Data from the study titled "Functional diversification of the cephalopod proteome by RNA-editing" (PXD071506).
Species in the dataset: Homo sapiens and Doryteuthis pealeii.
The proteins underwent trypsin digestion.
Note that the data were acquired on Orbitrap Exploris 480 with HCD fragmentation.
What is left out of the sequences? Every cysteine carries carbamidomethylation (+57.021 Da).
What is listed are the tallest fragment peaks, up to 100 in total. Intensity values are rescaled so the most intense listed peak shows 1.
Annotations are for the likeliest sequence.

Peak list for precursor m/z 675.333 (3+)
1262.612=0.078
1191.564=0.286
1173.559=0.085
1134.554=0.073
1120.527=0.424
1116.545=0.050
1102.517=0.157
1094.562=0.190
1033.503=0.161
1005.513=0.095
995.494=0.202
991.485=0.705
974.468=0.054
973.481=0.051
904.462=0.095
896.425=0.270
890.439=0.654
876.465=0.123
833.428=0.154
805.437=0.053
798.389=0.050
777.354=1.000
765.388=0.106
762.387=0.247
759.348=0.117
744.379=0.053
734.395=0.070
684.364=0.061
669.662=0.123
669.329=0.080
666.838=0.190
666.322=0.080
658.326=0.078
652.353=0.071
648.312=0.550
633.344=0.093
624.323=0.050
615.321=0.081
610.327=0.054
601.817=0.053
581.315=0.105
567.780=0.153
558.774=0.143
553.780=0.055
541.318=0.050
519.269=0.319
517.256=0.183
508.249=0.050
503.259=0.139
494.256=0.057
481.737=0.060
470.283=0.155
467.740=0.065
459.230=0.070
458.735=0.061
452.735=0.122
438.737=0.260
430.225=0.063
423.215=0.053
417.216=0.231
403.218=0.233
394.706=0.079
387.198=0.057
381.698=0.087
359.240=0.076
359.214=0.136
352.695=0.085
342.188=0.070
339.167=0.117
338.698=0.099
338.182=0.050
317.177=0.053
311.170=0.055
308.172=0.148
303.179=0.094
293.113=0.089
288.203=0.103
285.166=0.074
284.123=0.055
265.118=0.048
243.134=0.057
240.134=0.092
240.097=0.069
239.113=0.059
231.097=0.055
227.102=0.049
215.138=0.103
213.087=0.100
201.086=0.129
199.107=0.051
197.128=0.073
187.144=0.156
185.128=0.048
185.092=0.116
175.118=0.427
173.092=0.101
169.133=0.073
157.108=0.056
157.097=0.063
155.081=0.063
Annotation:
- 777.354: y6
- 991.485: y8
- 890.439: y7
- 648.312: y5
- 175.118: y1
- 1120.527: y9
- 519.269: y4
- 1191.564: y10
- 762.387: b6
- 417.216: b7 2+
- 517.256: b9 2+
- 1033.503: b9
- 1102.517: y9-H2O
- 187.144: internal TL-CO
- 470.283: b4
- 833.428: b7
- 567.780: b10 2+
- 308.172: b5-H2O 2+
- 558.774: b10-H2O 2+
- 201.086: internal EA
- 669.662: precursor-NH3 3+
- 876.465: a8
- 452.735: b8 2+
- 759.348: y6-H2O
- 215.138: internal TL
- 288.203: y2
- 173.092: internal EA-CO
- 213.087: internal ET-H2O
- 1005.513: a9
- 904.462: b8
- 633.344: b5
- 293.113: internal YE
- 381.698: b6 2+
- 1173.559: y10-H2O
- 615.321: b11-H2O 2+
- 669.329: precursor-H2O 3+
- 1262.612: y11
- 359.240: y3
- 285.166: b2
- 197.128: internal TL-H2O
- 1134.554: b10
- 734.395: a6
- 342.188: b3
- 243.134: internal LE
- 157.108: y1-H2O
- 231.097: internal ET
- 974.468: y8-NH3
- 317.177: b5 2+
- 744.379: b6-H2O
- 973.481: y8-H2O
- 1116.545: b10-H2O
- 508.249: b9-H2O 2+
- 624.323: b11 2+
- 185.128: internal AL
- 265.118: internal YE-CO
Candidates:
  RQGKYEAAETLEECALR (confidence 99%)
Mods: only the fixed ones
Theoretical neutral mass: 2022.9793 Da
Bond coverage: 15 of 16
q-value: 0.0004
Protein: Kinesin light chain (P46825)
Residues: 483-499
Observed mass: 2022.977 Da
Stretches of unproven order: R1-Q2